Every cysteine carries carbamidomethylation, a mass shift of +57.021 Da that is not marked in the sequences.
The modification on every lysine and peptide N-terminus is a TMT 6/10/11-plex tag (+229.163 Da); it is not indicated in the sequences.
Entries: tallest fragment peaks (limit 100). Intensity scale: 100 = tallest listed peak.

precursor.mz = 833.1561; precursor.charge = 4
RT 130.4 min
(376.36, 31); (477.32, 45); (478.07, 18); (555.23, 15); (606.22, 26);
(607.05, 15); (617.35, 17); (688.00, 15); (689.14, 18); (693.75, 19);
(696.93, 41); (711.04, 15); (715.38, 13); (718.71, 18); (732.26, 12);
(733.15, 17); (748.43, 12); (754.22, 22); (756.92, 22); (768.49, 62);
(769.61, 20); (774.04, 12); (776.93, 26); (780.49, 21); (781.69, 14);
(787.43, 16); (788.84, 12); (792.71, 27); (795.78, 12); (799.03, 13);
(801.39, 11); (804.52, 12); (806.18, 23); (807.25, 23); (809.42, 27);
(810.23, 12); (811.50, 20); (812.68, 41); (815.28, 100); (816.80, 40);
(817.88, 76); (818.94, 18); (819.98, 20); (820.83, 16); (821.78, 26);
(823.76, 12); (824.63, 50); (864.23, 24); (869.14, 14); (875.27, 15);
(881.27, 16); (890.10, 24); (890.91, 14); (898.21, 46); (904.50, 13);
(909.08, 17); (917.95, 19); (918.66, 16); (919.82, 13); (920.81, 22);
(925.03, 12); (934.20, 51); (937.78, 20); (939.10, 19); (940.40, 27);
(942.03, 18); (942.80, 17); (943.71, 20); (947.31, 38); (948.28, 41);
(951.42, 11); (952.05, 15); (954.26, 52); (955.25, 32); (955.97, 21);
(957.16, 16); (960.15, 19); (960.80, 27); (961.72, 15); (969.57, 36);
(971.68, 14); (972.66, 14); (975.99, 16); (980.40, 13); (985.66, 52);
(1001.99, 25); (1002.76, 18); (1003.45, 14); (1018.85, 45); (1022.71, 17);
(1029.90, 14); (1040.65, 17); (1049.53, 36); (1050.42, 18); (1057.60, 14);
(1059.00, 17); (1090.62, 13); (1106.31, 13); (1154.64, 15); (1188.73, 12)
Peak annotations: y(1) = 376.36, y(2) = 477.32, y(3) = 606.22, y(10)(2+) = 696.93, y(14)(2+) = 898.21, y(15)(2+) = 947.31, y(19)(2+) = 1188.73, b(5) = 807.25, b(6) = 954.26, b(14)(2+) = 934.20, b(15)(2+) = 969.57, b(16)(2+) = 1049.53, b(18)(2+) = 1154.64, b(6) 13C = 955.25
Leading candidate: AM(+15.99)PDFFPEQQVEDSACPITSDLETK - good
PTMs: oxidation on M2
Chemical formula: C139[13C]8H227N31[15N]2O50S2
Monoisotopic mass: 3328.5885 Da
Matched intensity: 21%
Cleavages seen: 11 of 24
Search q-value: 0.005
Species: Mus musculus
Measured neutral mass: 3328.595 Da
Order taken from the database: A1-F5, P7-Q10, E12-S14, P17-I18, T19-L22

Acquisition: Species listed for the study: Homo sapiens and Mus musculus. Protease used: trypsin. Fragmented using CID. Fragment tolerance: 0.5 m/z.